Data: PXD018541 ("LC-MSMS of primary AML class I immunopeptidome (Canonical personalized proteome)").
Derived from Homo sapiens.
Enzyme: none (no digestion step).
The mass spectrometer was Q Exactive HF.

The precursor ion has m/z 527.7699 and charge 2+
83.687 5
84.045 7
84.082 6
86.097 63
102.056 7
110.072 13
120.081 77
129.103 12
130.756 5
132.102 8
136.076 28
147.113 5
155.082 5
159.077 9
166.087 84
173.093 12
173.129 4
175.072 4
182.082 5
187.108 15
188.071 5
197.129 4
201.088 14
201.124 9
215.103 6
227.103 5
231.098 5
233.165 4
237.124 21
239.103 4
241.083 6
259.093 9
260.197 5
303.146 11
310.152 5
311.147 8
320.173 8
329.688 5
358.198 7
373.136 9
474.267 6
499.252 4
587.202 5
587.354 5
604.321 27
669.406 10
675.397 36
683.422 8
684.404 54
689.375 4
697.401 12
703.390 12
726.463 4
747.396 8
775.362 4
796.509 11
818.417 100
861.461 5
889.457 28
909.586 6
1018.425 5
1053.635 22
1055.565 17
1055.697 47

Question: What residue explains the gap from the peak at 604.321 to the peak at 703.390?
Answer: The two peaks differ by 99.069; this matches valine (V), residue mass 99.068.

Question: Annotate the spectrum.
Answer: 166.087 y1; 237.124 y2; 320.173 b2; 604.321 b5; 703.390 b6; 818.417 b7; 889.457 b8; 303.146 b2-NH3; 675.397 a6; 861.461 a8; 187.108 int VD-CO; 215.103 int VD; 86.097 imm. L/I; 120.081 imm. F; 136.076 imm. Y

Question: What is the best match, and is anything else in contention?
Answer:
  YRLGNVDAF, probability 99%

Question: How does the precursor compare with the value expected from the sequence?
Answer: The mass error is +0.9 ppm, as the calculated m/z is 527.7694.